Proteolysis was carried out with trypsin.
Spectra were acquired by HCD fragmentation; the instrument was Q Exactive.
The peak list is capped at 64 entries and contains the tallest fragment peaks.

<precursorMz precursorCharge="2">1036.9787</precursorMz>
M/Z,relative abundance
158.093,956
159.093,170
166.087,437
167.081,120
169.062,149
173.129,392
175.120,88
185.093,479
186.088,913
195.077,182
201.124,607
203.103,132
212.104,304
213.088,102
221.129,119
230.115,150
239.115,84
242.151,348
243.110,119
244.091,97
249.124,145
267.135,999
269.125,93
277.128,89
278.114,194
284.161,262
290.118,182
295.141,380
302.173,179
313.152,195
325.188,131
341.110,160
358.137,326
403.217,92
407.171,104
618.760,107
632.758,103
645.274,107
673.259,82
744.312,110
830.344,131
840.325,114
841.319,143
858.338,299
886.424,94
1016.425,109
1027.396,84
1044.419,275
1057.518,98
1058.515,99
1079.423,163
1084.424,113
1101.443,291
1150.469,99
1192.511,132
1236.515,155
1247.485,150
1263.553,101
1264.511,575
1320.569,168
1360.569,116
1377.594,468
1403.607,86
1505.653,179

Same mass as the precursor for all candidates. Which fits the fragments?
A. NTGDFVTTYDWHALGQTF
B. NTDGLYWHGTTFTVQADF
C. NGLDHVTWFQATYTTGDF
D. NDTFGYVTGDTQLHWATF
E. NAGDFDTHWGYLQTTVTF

E fits best. Matched b and y ions stand at 2 for A, 1 for B, 1 for C, 2 for D and 12 for E.

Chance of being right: 99%
Ions assigned:
  158.093 a2
  159.093 immonium W
  166.087 y1
  169.062 b2-NH3
  173.129 internal TV-CO
  185.093 internal TT-H2O
  186.088 b2
  201.124 internal TV
  203.103 internal TT
  212.104 internal QT-H2O
  230.115 internal QT
  239.115 internal TH
  242.151 internal LQ
  243.110 b3
  249.124 y2-H2O
  267.135 y2
  284.161 internal TTV-H2O
  302.173 internal TTV
  341.110 b4-NH3
  358.137 b4
  403.217 internal TTVT
  407.171 internal WGY
  632.758 b11²⁺
  830.344 a8
  840.325 b8-H2O
  841.319 b8-NH3
  858.338 b8
  1016.425 a9
  1027.396 b9-NH3
  1044.419 b9
  1084.424 b10-NH3
  1101.443 b10
  1236.515 a11
  1247.485 b11-NH3
  1264.511 b11
  1360.569 b12-NH3
  1377.594 b12
  1505.653 b13